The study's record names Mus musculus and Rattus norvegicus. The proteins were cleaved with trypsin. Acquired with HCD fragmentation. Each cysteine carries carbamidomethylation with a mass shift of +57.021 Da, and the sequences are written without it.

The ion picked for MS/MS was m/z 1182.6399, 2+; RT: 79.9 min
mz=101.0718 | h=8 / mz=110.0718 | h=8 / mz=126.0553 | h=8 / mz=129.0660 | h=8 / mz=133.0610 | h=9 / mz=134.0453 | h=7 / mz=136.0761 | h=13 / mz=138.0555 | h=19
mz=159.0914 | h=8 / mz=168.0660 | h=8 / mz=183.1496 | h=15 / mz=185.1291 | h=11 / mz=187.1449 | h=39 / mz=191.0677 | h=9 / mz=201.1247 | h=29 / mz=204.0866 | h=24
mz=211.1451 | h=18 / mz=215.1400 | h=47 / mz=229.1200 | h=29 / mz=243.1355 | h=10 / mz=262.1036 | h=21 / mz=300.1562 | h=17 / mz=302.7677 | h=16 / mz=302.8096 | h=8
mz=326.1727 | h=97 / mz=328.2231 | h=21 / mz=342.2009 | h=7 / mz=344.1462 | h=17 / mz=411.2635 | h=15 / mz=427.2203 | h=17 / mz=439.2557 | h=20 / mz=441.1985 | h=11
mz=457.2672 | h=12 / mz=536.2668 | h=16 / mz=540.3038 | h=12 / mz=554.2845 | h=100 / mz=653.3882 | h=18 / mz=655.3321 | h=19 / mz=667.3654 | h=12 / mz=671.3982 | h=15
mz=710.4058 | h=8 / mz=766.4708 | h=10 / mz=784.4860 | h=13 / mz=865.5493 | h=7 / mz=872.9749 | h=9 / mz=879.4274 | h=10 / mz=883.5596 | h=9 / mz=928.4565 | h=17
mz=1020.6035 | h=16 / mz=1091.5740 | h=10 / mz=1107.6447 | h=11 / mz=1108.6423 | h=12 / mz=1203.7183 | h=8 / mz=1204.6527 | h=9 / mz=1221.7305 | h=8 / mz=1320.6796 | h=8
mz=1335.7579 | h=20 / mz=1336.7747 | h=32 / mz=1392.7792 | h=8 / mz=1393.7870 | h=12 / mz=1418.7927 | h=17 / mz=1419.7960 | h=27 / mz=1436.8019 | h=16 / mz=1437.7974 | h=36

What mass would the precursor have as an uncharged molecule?
Multiplying (m/z − 1.00728) by 2 gives a neutral mass of 2363.265 Da.

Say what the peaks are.
134.0453: y1 +D, 191.0677: y2 +G, 262.1036: y3 +A, 928.4565: y9, 215.1400: b2 +TL, 328.2231: b3 +L, 457.2672: b4 +E, 671.3982: b6 +TL, 784.4860: b7 +L, 883.5596: b8 +V, 1020.6035: b9 +H, 1107.6447: b10 +S, 1335.7579: b12 +LD, 1436.8019: b13 +T, 439.2557: b4-H2O, 540.3038: b5-H2O, 653.3882: b6-H2O, 766.4708: b7-H2O, 865.5493: b8-H2O, 1418.7927: b13-H2O, 187.1449: a2, 300.1562: int DIA, 326.1727: int PLD, 342.2009: int LDI, 344.1462: int DID, 427.2203: int LDTP, 554.2845: int PLDID, 667.3654: int PLDIDI, 110.0718: H immonium, 1108.6423: b10 M+1, 1419.7960: b13-H2O M+1

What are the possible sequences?
- TLLETLLVHSLDTPLDIDIAGD, 0.99

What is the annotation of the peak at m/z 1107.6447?
The peak at m/z 1107.6447 comes from b10, that is, the first 10 residues (TLLETLLVHS), charge 1+.

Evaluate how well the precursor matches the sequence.
We calculate m/z 1182.6309, so the error is +7.6 ppm.

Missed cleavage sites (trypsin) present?
Zero missed sites.

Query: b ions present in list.
b2, b3, b4, b6, b7, b8, b9, b10, b12 and b13.